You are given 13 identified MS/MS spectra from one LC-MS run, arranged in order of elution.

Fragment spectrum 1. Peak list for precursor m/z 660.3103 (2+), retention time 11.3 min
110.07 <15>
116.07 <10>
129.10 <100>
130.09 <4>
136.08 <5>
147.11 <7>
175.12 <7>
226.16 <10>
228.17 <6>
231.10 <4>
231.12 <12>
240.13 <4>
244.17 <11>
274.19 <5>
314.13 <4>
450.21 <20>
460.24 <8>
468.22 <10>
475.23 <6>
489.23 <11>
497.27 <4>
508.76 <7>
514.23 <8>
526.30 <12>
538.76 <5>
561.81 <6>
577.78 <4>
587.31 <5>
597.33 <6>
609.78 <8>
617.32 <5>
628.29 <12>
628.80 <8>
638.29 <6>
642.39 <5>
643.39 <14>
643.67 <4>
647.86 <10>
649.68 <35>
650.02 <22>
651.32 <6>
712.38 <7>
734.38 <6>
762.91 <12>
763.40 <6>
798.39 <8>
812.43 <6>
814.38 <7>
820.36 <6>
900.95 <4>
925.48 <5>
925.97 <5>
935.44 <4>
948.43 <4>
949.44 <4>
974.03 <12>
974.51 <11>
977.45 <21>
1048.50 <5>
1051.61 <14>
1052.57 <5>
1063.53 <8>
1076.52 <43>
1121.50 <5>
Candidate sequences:
- TPDAHFM[Oxidation]TEVR | fairly confident, 90%
Calculated mass: 1318.5976 Da; Precursor error: +6.4 ppm; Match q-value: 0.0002; Neutral mass: 1318.606 Da
Interpreted peaks:
  110.07 H immonium
  175.12 y1
  274.19 y2
  314.13 b3
  468.22 y7 2+
  577.78 y10-CH4SO 2+
  609.78 y10 2+
  734.38 y6-CH4SO
  798.39 y6
  935.44 y7
  1121.50 y9

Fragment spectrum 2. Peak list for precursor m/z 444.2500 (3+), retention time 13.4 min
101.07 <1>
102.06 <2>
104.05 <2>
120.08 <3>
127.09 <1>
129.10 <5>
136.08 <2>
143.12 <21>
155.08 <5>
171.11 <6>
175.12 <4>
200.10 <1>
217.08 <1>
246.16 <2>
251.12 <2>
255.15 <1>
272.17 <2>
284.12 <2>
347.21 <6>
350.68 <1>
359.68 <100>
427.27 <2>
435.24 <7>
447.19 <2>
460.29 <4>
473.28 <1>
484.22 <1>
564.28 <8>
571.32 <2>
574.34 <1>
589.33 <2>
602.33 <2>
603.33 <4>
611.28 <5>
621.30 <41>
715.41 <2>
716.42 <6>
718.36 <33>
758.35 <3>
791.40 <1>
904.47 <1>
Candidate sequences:
- AQKVLSDELTAR | fairly confident, 90%
Calculated mass: 1329.7252 Da; Precursor error: +2.2 ppm; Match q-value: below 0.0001; Neutral mass: 1329.728 Da
Interpreted peaks:
  101.07 Q immonium
  102.06 E immonium
  175.12 y1
  200.10 b2
  246.16 y2
  347.21 y3
  427.27 b4
  460.29 y4
  571.32 y5-H2O
  589.33 y5
  791.40 y7
  904.47 y8
Likely co-fragmented peptide: GLPGEYPR [z=2] - b2 171.11, y2 272.17, y3 435.24, y4 564.28, y5 621.30, y6 718.36

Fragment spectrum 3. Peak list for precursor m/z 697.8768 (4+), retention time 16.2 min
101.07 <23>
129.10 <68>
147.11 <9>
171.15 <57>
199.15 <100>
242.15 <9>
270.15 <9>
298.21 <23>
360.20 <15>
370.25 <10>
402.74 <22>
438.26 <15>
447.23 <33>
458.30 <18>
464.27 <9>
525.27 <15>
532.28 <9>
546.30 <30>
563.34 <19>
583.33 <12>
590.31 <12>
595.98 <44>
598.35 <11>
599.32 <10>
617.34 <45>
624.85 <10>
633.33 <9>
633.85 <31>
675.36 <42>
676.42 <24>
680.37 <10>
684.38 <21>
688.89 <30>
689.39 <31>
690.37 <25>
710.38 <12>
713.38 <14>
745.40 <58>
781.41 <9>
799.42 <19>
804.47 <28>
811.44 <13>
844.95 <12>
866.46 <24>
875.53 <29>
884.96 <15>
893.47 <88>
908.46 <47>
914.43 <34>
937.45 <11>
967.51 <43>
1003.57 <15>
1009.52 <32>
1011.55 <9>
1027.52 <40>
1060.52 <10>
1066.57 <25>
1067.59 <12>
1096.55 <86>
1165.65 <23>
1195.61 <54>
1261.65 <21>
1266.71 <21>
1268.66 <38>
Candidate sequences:
- GGVHLVLQAQPGANGKPITKDDMDKAK | fairly confident, 90%
Calculated mass: 2787.4701 Da; Precursor error: +2.8 ppm; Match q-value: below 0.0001; Neutral mass: 2787.478 Da
Interpreted peaks:
  101.07 Q immonium
  129.10 y1-H2O
  147.11 y1
  402.74 b8 2+
  438.26 b9 2+
  464.27 b5
  563.34 b6
  595.98 y17 3+
  676.42 b7
  804.47 b8
  844.95 y16 2+
  875.53 b9
  884.96 y17-NH3 2+
  893.47 y17 2+
  1003.57 b10
  1261.65 y11
Likely co-fragmented peptide: VVVSTYQAVSGAGR [z=2] - b2 199.15, b3 298.21, y4 360.20, y5 447.23, y6 546.30, y7 617.34, y8 745.40, y9 908.46, y11 1096.55, y12 1195.61

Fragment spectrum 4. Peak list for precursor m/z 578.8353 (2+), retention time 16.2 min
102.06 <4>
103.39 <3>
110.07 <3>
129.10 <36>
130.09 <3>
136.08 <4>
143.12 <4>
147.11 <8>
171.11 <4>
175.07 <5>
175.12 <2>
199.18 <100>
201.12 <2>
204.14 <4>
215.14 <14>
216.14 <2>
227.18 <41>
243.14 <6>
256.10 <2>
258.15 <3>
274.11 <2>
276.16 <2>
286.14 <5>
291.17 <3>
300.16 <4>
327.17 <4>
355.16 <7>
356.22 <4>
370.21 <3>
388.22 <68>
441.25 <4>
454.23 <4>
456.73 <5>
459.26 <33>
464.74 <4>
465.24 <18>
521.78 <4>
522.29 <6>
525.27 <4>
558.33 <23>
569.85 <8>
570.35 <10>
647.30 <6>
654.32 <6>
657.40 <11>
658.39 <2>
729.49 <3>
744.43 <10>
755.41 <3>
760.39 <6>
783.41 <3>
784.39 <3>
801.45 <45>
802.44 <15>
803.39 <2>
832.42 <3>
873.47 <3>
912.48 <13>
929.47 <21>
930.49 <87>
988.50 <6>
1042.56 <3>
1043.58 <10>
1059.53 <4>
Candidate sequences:
- LLEGSVVAPGSK | confident, 99%
Calculated mass: 1155.6499 Da; Precursor error: +5.3 ppm; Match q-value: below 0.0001; Neutral mass: 1155.656 Da
Interpreted peaks:
  102.06 E immonium
  129.10 y1-H2O
  130.09 y1-NH3
  147.11 y1
  199.18 a2
  215.14 int LE-CO
  227.18 b2
  243.14 int LE
  256.10 int EGS-H2O
  274.11 int EGS
  291.17 y3
  300.16 int LEG
  356.22 b3
  370.21 y4-H2O
  388.22 y4
  441.25 y5-H2O
  459.26 y5
  522.29 y11 2+
  558.33 y6
  657.40 y7
  744.43 y8
  801.45 y9
  912.48 y10-H2O
  930.49 y10
  1043.58 y11
Likely co-fragmented peptide: VADLIDANAEK [z=2] - b2 171.11, y2 276.16, b3 286.14, y6 647.30, y7 760.39, y8 873.47, y9 988.50

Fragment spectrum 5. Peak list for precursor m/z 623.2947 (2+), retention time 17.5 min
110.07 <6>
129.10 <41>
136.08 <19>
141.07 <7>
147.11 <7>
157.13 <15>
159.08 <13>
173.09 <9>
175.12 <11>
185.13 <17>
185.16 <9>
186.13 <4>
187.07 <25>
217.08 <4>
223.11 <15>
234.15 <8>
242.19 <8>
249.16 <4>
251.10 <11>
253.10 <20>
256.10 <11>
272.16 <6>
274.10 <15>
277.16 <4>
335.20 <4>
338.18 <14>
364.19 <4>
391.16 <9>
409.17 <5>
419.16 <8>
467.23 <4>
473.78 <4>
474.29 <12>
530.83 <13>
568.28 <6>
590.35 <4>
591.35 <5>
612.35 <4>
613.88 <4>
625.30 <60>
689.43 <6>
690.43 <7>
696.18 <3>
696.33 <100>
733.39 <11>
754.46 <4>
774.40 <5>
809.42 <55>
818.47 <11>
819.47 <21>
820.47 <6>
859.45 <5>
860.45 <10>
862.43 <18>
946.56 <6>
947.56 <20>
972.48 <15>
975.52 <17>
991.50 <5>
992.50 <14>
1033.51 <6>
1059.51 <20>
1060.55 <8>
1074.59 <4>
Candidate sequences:
- GESYLAGTEYR | confident, 99%
Calculated mass: 1244.5673 Da; Precursor error: +6.0 ppm; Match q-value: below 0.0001; Neutral mass: 1244.575 Da
Interpreted peaks:
  136.08 Y immonium
  159.08 a2
  175.12 y1
  187.07 b2
  217.08 int ES
  223.11 int SY-CO
  249.16 int YL-CO
  251.10 int SY
  256.10 b3-H2O
  274.10 b3
  277.16 int YL
  338.18 y2
  364.19 int SYL
  419.16 b4-H2O
  467.23 y3
  568.28 y4
  625.30 y5
  696.33 y6
  809.42 y7
  972.48 y8
  1059.51 y9
Likely co-fragmented peptide: AIIKEVALATSK [z=2] - y1 147.11, b2 185.13, y2 234.15, y3 335.20, y6 590.35, y8 818.47, y9 946.56

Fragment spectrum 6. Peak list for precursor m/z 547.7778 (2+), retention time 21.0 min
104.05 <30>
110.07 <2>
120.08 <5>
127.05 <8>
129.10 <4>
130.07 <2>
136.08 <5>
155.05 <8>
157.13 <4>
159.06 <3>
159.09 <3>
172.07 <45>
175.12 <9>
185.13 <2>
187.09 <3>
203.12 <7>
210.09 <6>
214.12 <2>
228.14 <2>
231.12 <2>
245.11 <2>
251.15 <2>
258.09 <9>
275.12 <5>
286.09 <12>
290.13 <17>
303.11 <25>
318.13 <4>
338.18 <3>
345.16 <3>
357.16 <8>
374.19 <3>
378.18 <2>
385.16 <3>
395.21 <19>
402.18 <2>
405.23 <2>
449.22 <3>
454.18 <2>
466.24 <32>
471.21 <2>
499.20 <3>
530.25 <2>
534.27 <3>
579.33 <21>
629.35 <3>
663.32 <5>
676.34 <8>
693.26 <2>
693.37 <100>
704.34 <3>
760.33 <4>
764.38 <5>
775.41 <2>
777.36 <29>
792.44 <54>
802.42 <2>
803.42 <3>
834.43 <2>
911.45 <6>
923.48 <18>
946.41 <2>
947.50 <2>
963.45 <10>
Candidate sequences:
- GNMVNLAGYR | confident, 99%
Calculated mass: 1093.5339 Da; Precursor error: +6.6 ppm; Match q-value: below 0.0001; Neutral mass: 1093.541 Da
Interpreted peaks:
  104.05 M immonium
  136.08 Y immonium
  155.05 b2-NH3
  157.13 int LA-CO
  172.07 b2
  175.12 y1
  185.13 int LA
  203.12 int MV-CO
  214.12 int VN
  228.14 int NL
  231.12 int MV
  275.12 a3
  286.09 b3-NH3
  303.11 b3
  338.18 y2
  345.16 int NMV
  374.19 a4
  378.18 y3-NH3
  385.16 b4-NH3
  395.21 y3
  402.18 b4
  449.22 y4-NH3
  466.24 y4
  499.20 b5-NH3
  579.33 y5
  676.34 y6-NH3
  693.37 y6
  775.41 y7-NH3
  792.44 y7
  923.48 y8
Likely co-fragmented peptide: MWNEEMVR [z=2] - b2 318.13, y3 405.23, y4 534.27, y6 777.36, y7 963.45

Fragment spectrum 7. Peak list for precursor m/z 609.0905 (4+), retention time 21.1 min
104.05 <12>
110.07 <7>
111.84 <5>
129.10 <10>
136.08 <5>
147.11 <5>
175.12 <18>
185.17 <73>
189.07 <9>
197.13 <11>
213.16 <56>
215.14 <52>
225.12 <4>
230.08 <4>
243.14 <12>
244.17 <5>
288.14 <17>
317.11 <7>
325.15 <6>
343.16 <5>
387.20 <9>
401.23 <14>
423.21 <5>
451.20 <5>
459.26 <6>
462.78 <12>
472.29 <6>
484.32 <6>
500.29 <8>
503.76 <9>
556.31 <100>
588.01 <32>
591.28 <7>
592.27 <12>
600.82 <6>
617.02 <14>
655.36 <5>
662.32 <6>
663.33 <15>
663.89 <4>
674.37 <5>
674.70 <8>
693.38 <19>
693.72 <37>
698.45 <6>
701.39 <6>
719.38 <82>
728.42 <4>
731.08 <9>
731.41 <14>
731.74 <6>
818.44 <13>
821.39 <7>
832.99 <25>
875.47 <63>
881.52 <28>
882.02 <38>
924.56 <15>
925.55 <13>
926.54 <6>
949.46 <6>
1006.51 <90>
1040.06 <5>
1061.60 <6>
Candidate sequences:
- EILGGDSPPLQHKHPETLPLVR | confident, 99%
Calculated mass: 2432.3176 Da; Precursor error: +6.3 ppm; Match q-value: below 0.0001; Neutral mass: 2432.333 Da
Interpreted peaks:
  110.07 H immonium
  175.12 y1
  215.14 a2
  225.12 b2-H2O
  230.08 int GGD
  243.14 b2
  317.11 int GGDS
  343.16 int LGGD
  462.78 y8 2+
  484.32 y4
  588.01 y15 3+
  617.02 y16 3+
  655.36 y17 3+
  663.89 y11 2+
  674.37 y18 3+
  674.70 y18 3+ iso1
  693.38 y19 3+
  693.72 y19 3+ iso1
  698.45 y6
  731.08 y20 3+
  731.41 y20 3+ iso1
  832.99 y14 2+
  881.52 y15 2+
  882.02 y15 2+ iso1
  924.56 y8
  1061.60 y9
Likely co-fragmented peptide: VIMGVYPPSAGK [z=2] - y1 147.11, b2 213.16, b4 401.23, y5 459.26, b5 500.29, y6 556.31, y7 719.38, y8 818.44, y9 875.47, y10 1006.51

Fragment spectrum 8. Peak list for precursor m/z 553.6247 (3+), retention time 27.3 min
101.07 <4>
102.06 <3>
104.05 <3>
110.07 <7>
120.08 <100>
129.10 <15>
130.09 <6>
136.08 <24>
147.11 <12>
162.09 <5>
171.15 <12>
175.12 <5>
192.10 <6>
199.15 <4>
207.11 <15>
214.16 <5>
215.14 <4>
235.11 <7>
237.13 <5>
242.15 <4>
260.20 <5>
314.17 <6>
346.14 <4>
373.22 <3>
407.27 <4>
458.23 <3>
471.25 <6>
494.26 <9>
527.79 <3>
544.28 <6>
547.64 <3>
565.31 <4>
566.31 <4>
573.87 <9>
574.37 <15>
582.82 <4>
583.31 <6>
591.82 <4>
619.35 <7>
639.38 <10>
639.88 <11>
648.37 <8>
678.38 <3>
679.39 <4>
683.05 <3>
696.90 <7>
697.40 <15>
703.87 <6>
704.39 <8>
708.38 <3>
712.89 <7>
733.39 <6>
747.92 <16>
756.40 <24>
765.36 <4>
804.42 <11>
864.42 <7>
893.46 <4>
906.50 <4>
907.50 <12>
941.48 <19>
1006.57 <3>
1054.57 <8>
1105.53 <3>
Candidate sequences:
- FSEIQLHANPDFLK | confident, 99%
Calculated mass: 1657.8464 Da; Precursor error: +3.5 ppm; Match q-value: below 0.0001; Neutral mass: 1657.852 Da
Interpreted peaks:
  101.07 Q immonium
  102.06 E immonium
  110.07 H immonium
  120.08 F immonium
  129.10 y1-H2O
  130.09 y1-NH3
  147.11 y1
  207.11 a2
  214.16 int IQ-CO
  235.11 b2
  242.15 int IQ
  260.20 y2
  346.14 b3-H2O
  407.27 y3
  458.23 int SEIQ
  471.25 y8 2+
  527.79 y9 2+
  582.82 y10-H2O 2+
  583.31 y10-NH3 2+
  591.82 y10 2+
  619.35 y5
  648.37 y11 2+
  703.87 y12-H2O 2+
  712.89 y12 2+
  733.39 y6
  756.40 y13 2+
  804.42 y7
  941.48 y8
  1054.57 y9
Likely co-fragmented peptide: VVDLLAPYSK [z=2] - b2 199.15, b3 314.17, y4 494.26, y6 678.38, y8 906.50

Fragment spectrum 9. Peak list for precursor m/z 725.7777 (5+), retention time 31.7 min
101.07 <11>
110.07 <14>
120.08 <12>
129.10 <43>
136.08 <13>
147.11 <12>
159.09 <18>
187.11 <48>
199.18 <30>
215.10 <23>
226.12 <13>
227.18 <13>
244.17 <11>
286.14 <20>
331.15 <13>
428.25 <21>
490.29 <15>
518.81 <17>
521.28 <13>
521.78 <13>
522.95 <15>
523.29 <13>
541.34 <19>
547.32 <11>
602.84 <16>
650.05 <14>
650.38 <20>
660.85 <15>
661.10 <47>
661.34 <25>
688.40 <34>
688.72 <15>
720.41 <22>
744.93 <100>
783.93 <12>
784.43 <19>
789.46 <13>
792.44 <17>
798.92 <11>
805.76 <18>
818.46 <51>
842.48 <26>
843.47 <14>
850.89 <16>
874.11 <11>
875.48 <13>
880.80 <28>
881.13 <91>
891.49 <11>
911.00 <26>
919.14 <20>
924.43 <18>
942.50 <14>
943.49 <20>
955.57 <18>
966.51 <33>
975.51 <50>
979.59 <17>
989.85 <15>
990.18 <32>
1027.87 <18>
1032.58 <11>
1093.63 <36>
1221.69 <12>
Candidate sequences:
- DVAMQIAAANPQYVSREDVPAEVLQHNKDIFR | fairly confident, 90%
Calculated mass: 3623.8155 Da; Precursor error: +10.1 ppm; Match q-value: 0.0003; Neutral mass: 3623.852 Da
Interpreted peaks:
  101.07 Q immonium
  110.07 H immonium
  120.08 F immonium
  136.08 Y immonium
  187.11 a2
  215.10 b2
  286.14 b3
  522.95 y13 3+
  783.93 y13 2+
  784.43 y13 2+ iso1
  792.44 y6
  805.76 y20 3+
  880.80 y22 3+
  942.50 y24 3+
  989.85 y26 3+
  990.18 y26 3+ iso1
Likely co-fragmented peptide: IDKAIFPGIQGGPLMHVIAAK [z=3] - y1 147.11, b4 428.25, b5 541.34, b6 688.40, b8 842.48, b9 955.57, y9 979.59, y11 1093.63, y12 1221.69

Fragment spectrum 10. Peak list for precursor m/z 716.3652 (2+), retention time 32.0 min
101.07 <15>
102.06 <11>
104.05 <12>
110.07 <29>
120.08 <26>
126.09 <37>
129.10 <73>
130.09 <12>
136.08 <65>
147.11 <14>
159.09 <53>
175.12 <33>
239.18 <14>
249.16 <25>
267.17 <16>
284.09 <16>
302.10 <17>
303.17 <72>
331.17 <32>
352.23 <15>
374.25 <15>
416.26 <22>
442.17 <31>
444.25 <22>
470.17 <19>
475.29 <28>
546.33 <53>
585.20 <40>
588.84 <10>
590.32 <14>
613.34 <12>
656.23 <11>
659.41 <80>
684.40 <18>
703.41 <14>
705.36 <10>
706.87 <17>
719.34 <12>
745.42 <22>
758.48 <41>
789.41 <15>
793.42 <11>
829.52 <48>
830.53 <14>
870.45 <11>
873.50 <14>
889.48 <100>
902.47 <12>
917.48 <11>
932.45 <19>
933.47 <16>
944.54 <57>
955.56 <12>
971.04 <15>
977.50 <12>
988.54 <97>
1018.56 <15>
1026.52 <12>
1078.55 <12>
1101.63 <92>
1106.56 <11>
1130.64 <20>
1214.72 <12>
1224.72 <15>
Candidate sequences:
- EGDWDAVLATNLK | confident, 99%
Calculated mass: 1430.7042 Da; Precursor error: +8.2 ppm; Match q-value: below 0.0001; Neutral mass: 1430.716 Da
Interpreted peaks:
  102.06 a1
  129.10 y1-H2O
  130.09 y1-NH3
  147.11 y1
  159.09 W immonium
  284.09 b3-H2O
  302.10 b3
  374.25 y3
  470.17 b4-H2O
  475.29 y4
  546.33 y5
  585.20 b5-H2O
  656.23 b6-H2O
  659.41 y6
  758.48 y7
  829.52 y8
  944.54 y9
  1130.64 y10

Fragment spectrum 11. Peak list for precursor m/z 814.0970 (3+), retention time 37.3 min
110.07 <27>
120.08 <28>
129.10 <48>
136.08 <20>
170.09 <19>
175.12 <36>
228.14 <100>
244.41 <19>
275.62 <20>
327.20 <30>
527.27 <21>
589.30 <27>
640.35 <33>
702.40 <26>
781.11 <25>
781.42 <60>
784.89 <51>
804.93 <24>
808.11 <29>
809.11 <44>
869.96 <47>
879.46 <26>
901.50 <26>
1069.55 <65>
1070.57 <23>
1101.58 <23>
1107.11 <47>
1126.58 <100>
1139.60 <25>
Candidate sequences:
- INVFDILGPVM[Oxidation]VGPSSSHTAGAVR | fairly confident, 90%
Calculated mass: 2439.2580 Da; Precursor error: +4.6 ppm; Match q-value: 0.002; Neutral mass: 2439.269 Da
Interpreted peaks:
  110.07 H immonium
  120.08 F immonium
  175.12 y1
  228.14 b2
  327.20 b3
  589.30 b5
  784.89 y16 2+
  869.96 y18 2+
  1069.55 y11
  1126.58 y12

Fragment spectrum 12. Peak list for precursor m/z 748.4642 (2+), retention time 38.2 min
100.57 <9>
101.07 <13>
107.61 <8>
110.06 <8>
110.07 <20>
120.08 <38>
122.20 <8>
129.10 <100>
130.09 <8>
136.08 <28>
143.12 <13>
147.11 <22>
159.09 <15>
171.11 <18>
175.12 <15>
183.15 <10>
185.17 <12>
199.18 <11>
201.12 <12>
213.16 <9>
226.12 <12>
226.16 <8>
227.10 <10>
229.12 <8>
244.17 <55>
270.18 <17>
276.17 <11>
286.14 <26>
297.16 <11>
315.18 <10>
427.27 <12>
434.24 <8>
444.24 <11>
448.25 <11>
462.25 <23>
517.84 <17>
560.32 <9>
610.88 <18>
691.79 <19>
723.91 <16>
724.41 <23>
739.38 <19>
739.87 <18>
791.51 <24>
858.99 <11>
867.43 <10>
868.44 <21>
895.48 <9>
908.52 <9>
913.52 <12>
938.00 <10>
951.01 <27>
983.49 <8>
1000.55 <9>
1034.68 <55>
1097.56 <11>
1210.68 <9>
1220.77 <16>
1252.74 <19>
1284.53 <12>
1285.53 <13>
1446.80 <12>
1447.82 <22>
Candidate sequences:
- KFWPGPLTLVLPK | fairly confident, 90%
Calculated mass: 1494.8963 Da; Precursor error: +11.8 ppm; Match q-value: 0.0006; Neutral mass: 1494.914 Da
Interpreted peaks:
  120.08 F immonium
  129.10 y1-H2O
  130.09 y1-NH3
  147.11 y1
  159.09 W immonium
  226.16 y2-H2O
  244.17 y2
  276.17 b2
  444.24 b3-H2O
  462.25 b3
  517.84 y10 2+
  610.88 y11 2+
  1034.68 y10
  1220.77 y11
  1252.74 b11

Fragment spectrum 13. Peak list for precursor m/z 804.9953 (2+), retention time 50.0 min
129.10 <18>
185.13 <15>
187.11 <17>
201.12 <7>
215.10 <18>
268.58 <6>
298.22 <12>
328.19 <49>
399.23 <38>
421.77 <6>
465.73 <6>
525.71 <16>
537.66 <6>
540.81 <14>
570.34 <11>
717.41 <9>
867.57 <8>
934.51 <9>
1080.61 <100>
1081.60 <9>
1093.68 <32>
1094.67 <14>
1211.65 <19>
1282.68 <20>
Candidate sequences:
- ALLAFPEPLVLLAGGK | fairly confident, 90%
Calculated mass: 1607.9651 Da; Precursor error: +6.8 ppm; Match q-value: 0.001; Neutral mass: 1607.976 Da
Interpreted peaks:
  129.10 y1-H2O
  185.13 b2
  187.11 y2-NH3
  298.22 b3
  867.57 y9
  1093.68 y11

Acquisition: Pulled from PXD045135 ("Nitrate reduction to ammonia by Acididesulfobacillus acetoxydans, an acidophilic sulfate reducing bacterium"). The sample is from Acididesulfobacillus acetoxydans. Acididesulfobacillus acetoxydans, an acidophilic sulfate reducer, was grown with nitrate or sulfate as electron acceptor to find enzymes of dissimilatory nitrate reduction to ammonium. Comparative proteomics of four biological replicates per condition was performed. Sample details: strain: DSM 29876; material: cells; medium: anoxic basal medium with glycerol and yeast extract; time: mid-exponential phase; treatment: nitrate as electron acceptor (20 mM nitrate). Proteins were digested with trypsin. Mass spectrometer Orbitrap Exploris 480, fragmentation HCD.